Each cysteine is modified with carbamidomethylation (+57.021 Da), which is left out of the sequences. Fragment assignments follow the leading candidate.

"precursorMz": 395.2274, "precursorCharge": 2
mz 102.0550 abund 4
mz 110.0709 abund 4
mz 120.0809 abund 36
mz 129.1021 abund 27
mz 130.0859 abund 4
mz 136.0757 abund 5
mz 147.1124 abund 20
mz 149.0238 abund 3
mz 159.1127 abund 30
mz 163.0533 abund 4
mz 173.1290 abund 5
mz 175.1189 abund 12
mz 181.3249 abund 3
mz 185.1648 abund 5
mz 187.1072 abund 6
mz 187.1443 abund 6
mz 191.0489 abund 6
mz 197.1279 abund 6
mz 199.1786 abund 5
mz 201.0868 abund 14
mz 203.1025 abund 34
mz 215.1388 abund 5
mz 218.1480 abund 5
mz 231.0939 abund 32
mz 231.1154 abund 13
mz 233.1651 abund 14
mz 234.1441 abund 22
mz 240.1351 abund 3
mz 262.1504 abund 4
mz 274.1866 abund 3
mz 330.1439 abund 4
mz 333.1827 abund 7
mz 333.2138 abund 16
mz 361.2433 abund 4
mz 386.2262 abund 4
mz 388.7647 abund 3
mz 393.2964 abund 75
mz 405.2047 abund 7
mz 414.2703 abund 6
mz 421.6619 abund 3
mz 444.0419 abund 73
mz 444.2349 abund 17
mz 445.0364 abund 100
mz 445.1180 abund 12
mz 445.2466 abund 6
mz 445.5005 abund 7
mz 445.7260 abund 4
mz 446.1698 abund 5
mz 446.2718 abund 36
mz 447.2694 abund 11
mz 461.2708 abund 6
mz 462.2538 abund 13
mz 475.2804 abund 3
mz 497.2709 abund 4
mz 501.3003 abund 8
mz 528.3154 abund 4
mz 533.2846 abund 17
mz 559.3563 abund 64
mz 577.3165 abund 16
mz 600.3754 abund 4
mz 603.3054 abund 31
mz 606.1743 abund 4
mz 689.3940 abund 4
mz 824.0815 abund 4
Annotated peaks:
102.0550 Imm-E
175.1189 y1
203.1025 a2
231.0939 b2
262.1504 y2
446.2718 y4
559.3563 y5
Top candidate: TEIIASR
Chance of being right: 95%
Next best: -
Mass error: +1.3 ppm | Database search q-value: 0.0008 | Protein match: Annexin A5 (ANXA5, P08758) | Residues: 111-117 | Organism: Homo sapiens | Termini: one end was not made by the enzyme

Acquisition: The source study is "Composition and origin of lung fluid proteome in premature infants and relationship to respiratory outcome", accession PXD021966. Source species: Homo sapiens. The sample: material: tracheal aspirate; clinical group: intubated premature infant with lung injury. Proteins were cut into peptides with trypsin. The spectra come from Q Exactive, and fragmentation was by HCD.